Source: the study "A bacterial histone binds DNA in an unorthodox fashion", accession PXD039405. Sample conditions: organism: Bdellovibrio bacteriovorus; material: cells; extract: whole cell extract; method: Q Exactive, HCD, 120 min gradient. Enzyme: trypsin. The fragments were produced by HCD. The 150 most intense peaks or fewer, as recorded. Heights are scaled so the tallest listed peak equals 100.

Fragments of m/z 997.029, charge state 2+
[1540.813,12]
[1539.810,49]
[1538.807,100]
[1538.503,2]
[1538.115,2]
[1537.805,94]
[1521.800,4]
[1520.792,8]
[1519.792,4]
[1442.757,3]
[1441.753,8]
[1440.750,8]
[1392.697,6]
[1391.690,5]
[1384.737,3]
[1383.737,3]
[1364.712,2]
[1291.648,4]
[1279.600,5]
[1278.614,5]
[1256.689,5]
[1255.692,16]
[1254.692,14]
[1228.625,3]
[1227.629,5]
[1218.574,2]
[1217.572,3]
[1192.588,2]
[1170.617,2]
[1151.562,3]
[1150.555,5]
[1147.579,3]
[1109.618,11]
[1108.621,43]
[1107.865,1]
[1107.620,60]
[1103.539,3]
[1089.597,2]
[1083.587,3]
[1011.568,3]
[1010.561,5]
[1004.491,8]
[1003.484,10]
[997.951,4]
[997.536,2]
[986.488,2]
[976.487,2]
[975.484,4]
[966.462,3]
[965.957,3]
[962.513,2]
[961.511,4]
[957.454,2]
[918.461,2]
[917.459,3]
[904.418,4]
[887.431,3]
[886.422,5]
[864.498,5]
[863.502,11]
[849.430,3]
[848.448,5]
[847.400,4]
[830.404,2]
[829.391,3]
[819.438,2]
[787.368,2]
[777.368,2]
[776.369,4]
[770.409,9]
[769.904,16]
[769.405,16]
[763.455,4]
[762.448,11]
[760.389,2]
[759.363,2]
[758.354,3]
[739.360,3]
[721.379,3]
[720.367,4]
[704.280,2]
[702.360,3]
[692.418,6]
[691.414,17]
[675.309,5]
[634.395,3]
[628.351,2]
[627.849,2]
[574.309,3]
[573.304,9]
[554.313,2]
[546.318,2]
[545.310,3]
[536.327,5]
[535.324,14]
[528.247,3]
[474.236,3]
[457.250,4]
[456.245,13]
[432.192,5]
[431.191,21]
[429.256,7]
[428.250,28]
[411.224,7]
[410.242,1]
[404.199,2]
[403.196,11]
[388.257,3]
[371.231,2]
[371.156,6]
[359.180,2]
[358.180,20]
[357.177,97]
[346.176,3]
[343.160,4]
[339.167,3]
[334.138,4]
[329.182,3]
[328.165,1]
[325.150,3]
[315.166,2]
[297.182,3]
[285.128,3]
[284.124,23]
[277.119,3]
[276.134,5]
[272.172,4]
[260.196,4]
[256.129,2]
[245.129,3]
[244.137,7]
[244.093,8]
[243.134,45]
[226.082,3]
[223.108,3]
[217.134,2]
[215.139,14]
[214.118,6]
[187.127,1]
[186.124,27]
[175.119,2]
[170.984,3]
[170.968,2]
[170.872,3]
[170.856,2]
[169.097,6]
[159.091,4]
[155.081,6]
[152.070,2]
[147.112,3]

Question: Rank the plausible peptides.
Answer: LENVPGEFPFTAGVFQLK, very high

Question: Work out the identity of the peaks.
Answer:
m/z 147.112: y1+
m/z 155.081: internal-PG
m/z 186.124: internal-NV-CO
m/z 187.127: internal-NV-CO iso1
m/z 214.118: internal-NV
m/z 215.139: a2+
m/z 217.134: internal-FP-CO
m/z 226.082: internal-EN-H2O
m/z 243.134: b2+
m/z 244.093: internal-EN
m/z 244.137: b2+ iso1
m/z 245.129: internal-FP
m/z 260.196: y2+
m/z 276.134: internal-FQ
m/z 277.119: internal-EF
m/z 284.124: internal-PGE
m/z 285.128: internal-PGE iso1
m/z 325.150: internal-ENV-H2O
m/z 328.165: internal-PFT-H2O
m/z 329.182: a3+
m/z 334.138: internal-GEF
m/z 339.167: b3-H2O+
m/z 343.160: internal-ENV
m/z 346.176: internal-PFT
m/z 357.177: b3+
m/z 358.180: b3+ iso1
m/z 359.180: b3+ iso2
m/z 371.231: y3-NH3+
m/z 388.257: y3+
m/z 428.250: a4+
m/z 429.256: a4+ iso1
m/z 431.191: internal-PGEF
m/z 432.192: internal-PGEF iso1
m/z 456.245: b4+
m/z 457.250: b4+ iso1
m/z 474.236: internal-PFTAG
m/z 528.247: internal-PGEFP
m/z 535.324: y4+
m/z 536.327: y4+ iso1
m/z 545.310: y10-H2O++
m/z 554.313: y10++
m/z 573.304: internal-PFTAGV
m/z 574.309: internal-PFTAGV iso1
m/z 627.849: y11++
m/z 628.351: y11++ iso1
m/z 634.395: y5+
m/z 675.309: internal-PGEFPF
m/z 691.414: y6+
m/z 692.418: y6+ iso1
m/z 739.360: b7+
m/z 760.389: y14-H2O++
m/z 762.448: y7+
m/z 763.455: y7+ iso1
m/z 769.405: y14++
m/z 769.904: y14++ iso1
m/z 770.409: y14++ iso2
m/z 863.502: y8+
m/z 864.498: y8+ iso1
m/z 886.422: b8+
m/z 887.431: b8+ iso1
m/z 1010.561: y9+
m/z 1011.568: y9+ iso1
m/z 1089.597: y10-H2O+
m/z 1107.620: y10+
m/z 1108.621: y10+ iso1
m/z 1109.618: y10+ iso2
m/z 1254.692: y11+
m/z 1255.692: y11+ iso1
m/z 1256.689: y11+ iso2
m/z 1383.737: y12+
m/z 1384.737: y12+ iso1
m/z 1440.750: y13+
m/z 1441.753: y13+ iso1
m/z 1442.757: y13+ iso2
m/z 1519.792: y14-H2O+
m/z 1520.792: y14-NH3+
m/z 1521.800: y14-NH3+ iso1
m/z 1537.805: y14+
m/z 1538.807: y14+ iso1
m/z 1539.810: y14+ iso2
m/z 1540.813: y14+ iso3